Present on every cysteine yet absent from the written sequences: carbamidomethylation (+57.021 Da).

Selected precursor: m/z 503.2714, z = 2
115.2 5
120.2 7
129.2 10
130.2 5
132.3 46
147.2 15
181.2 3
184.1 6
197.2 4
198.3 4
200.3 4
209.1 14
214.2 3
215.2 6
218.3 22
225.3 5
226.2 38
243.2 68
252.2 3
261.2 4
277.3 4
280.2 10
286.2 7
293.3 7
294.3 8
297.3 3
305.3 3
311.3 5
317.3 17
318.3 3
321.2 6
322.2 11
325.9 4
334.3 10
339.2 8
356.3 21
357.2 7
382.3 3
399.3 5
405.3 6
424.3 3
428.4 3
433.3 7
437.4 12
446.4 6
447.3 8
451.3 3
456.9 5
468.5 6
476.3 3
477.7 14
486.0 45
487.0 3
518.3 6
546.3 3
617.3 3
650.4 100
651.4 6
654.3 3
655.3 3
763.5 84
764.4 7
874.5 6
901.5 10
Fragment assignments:
  147.2 y1
  218.3 y2
  317.3 y3
  650.4 y6
  763.5 y7
  382.3 y7^2
  243.2 b2
  356.3 b3
  129.2 y1-18
  200.3 y2-18
  428.4 y4-18
  874.5 y8-17
  437.4 y8-18^2
  225.3 b2-18
  226.2 b2-17
  339.2 b3-17
  215.2 a2
  120.2 immonium F
  357.2 b3 iso1
  651.4 y6 iso1
  764.4 y7 iso1
What it could be:
* NQLFGEVAK: 99%
Formula: C45H72N12O14 | Monoisotopic mass: 1004.5291 Da

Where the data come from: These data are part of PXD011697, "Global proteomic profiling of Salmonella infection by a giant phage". Protein digestion was performed with trypsin. The instrument in this experiment was Orbitrap Fusion Lumos. Expect fragment mass errors of up to 0.5 m/z.